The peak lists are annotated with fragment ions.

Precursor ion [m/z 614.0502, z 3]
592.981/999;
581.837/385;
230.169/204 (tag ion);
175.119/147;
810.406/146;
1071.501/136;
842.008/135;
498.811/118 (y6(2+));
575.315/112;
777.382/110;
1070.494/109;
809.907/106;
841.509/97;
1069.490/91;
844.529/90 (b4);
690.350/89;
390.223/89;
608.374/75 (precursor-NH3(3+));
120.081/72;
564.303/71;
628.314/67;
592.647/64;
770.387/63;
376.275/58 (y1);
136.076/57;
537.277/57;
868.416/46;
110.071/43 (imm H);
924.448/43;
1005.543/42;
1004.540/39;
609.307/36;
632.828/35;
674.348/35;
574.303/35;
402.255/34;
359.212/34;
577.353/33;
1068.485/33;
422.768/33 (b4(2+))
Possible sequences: {"(+229.16)-K(+229.16)AADVHEVRK(+229.16)": "about even"}

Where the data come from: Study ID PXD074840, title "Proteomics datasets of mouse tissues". The sample derives from Mus musculus. Experimental condition: strain: C57BL/6N; sex: male and female mixed in TMT set. The enzyme used for digestion was trypsin. Run on Orbitrap Exploris 240, fragmented with HCD.